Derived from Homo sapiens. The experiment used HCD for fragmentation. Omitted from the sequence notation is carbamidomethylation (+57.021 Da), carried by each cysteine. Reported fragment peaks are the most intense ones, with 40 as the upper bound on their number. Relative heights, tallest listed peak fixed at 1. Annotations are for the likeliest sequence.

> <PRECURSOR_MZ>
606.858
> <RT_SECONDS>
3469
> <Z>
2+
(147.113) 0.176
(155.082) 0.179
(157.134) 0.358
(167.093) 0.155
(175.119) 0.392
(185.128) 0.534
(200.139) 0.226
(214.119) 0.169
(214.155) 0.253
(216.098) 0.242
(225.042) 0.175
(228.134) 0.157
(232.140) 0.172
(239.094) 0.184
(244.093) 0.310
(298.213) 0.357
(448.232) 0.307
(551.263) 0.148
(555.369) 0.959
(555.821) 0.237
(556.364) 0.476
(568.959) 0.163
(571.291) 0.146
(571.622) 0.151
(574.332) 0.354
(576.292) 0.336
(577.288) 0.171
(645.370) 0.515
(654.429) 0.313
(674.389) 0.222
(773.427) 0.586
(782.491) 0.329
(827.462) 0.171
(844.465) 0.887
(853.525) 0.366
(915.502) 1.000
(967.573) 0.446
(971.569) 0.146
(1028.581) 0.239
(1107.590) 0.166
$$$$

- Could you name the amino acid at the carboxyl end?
  R, that is, arginine.

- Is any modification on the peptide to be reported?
  Nope.

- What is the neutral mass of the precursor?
  It comes to 1211.701 Da, via (m/z − 1.00728) × 2.

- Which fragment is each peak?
  y1+	175.119
y5+	574.332
y6+	645.370
y7+	773.427
y8+	844.465
y9+	915.502
y10+	1028.581
b2+	185.128
b3+	298.213
a2+	157.134
int(LN-CO)	200.139
int(LN)	228.134

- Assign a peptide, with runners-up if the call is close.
  1. ALIAAQATALNR (99%)